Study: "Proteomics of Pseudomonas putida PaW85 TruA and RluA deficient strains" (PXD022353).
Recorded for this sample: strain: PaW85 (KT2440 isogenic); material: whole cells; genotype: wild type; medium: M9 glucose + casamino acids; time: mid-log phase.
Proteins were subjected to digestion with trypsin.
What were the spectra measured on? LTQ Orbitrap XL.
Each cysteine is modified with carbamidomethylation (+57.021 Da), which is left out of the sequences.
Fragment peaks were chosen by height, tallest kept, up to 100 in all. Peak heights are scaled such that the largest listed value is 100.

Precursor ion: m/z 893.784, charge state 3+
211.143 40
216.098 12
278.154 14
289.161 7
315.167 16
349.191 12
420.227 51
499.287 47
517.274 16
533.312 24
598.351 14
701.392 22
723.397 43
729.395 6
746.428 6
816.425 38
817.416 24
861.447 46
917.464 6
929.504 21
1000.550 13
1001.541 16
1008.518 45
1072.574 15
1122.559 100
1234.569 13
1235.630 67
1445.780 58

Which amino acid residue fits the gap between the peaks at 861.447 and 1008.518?
Observed 147.071, residue mass 147.068, matched to phenylalanine (F).

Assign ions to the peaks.
ion	m/z
y2	278.154
y3	349.191
y4	420.227
y5	533.312
y7	746.428
y8	861.447
y9	1008.518
y10	1122.559
y11	1235.630
y13	1445.780
y13 2+	723.397
y15 2+	816.425
b5	499.287
b6	598.351
b7	729.395
b9	917.464
b12	1234.569
internal PL	211.143
internal TN	216.098
internal TNV	315.167

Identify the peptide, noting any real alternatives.
- AITNVVMMGMGEPLLNFDNVIAAMK - 0.99

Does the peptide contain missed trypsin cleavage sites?
No.